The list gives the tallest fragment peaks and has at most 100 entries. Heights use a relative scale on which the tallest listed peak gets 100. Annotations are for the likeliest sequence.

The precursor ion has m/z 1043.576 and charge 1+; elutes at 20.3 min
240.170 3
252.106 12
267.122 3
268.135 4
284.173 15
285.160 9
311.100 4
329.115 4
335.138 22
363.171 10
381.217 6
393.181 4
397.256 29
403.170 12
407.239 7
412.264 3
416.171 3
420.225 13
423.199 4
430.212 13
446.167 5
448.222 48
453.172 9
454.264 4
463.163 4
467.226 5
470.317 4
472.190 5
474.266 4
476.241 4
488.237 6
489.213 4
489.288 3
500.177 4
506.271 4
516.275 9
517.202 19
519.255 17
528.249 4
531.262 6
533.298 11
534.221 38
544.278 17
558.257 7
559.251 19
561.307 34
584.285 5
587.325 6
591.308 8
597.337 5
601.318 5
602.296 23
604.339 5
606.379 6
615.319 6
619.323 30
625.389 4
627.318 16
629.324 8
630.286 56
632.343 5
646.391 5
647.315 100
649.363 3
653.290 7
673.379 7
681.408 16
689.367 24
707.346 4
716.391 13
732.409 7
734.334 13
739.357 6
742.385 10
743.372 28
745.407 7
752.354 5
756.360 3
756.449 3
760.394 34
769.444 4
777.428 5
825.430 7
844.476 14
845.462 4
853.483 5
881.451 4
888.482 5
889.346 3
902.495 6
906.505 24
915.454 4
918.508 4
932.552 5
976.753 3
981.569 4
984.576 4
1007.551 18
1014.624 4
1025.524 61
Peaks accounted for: 284.173 [y2 +KH], 397.256 [y3 +L], 681.408 [y6 +GNI], 844.476 [y7 +Y], 363.171 [b3 +AQY], 534.221 [b5 +GN], 647.315 [b6 +I], 760.394 [b7 +L], 888.482 [b8 +K], 403.170 [b4-17], 517.202 [b5-17], 629.324 [b6-18], 630.286 [b6-17], 742.385 [b7-18], 743.372 [b7-17], 619.323 [a6], 732.409 [a7], 1025.524 [precursor-18], 285.160 [int(GNI)], 335.138 [int(YGN)], 448.222 [int(YGNI)]
Sequence: AQYGNILKH (99%)
Chemical formula: C47H74N14O13; Calculated mass: 1042.5560 Da; Matched intensity: 50%; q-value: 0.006; Protein match: Nucleoporin NUP35 (NUP35, Q8NFH5); Protein's organism: Homo sapiens; Neutral mass: 1042.569 Da; Order taken from the database: A1-Q2, G4-N5

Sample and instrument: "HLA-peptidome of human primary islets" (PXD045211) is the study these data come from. Organism: Homo sapiens. Recorded for this sample: material: pancreatic islets; clinical group: non-diabetic donor; treatment: none (untreated); extract: HLA class I-bound peptides (W6/32 immunoprecipitation). Keep in mind that nobody digested this sample with a protease before measuring it. The instrument used was timsTOF SCP.